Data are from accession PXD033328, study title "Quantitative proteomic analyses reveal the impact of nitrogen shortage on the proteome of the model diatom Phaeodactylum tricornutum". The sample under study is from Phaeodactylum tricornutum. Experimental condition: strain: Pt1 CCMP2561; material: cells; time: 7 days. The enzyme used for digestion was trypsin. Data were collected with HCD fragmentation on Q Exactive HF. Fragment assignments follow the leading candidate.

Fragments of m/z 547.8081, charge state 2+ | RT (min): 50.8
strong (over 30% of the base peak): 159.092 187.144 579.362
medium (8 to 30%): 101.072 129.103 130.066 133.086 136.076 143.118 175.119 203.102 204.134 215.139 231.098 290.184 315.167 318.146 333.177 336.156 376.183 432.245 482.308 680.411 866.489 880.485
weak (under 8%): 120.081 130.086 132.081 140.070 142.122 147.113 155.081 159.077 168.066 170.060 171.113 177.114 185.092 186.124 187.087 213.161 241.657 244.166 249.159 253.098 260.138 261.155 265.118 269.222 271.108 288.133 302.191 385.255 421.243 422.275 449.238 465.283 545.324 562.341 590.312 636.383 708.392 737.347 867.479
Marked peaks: 187.144: a2, 215.139: b2, 136.076: Imm-Y, 432.245: y4, 204.134: y2, 129.103: y1-H2O, 318.146: internal ATY-H2O, 333.177: y3, 336.156: internal ATY, 315.167: y3-H2O, 880.485: y8, 147.113: y1, 449.238: internal LATY, 130.086: y1-NH3, 545.324: y5, 708.392: y6, 186.124: y2-H2O
Ranking:
#1 TLATYIVEGK	99%
Calculated mass: 1093.6019 Da | Mass error: -0.3 ppm | Intensity explained: 37% | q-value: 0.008 | Taxon: Phaeodactylum tricornutum | Measured neutral mass: 1093.602 Da | Peptide ends: one end was not made by the enzyme